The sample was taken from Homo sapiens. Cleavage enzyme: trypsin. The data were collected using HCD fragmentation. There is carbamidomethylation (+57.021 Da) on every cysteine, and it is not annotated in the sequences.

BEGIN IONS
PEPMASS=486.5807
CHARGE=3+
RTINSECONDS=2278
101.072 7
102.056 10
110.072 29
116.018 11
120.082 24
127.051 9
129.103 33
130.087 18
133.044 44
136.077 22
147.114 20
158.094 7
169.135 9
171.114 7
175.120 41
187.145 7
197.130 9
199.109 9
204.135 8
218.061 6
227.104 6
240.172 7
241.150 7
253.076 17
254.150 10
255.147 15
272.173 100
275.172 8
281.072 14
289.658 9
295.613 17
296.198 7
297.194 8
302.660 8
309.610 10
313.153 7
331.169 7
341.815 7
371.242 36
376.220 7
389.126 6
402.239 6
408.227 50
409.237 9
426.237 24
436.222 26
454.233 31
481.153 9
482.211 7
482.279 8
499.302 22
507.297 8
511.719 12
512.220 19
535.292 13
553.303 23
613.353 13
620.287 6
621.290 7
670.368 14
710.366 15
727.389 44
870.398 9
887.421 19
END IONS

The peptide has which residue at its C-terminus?
Residue: arginine (R).

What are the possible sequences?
{"EGATLVCGGNQVPR": "confident"}

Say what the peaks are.
272.173 = y2, 727.389 = y7, 133.044 = imm(C(cam)), 175.120 = y1, 371.242 = y3, 454.233 = b5-H2O, 553.303 = b6-H2O, 499.302 = y4, 887.421 = y8, 255.147 = y2-NH3, 710.366 = y7-NH3, 670.368 = y6, 102.056 = a1, 870.398 = y8-NH3, 482.279 = y4-NH3, 101.072 = imm(Q), 158.094 = y1-NH3, 389.126 = internal CGGN

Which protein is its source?
Cytosolic 10-formyltetrahydrofolate dehydrogenase (ALDH1L1, O75891), residues 768 to 781.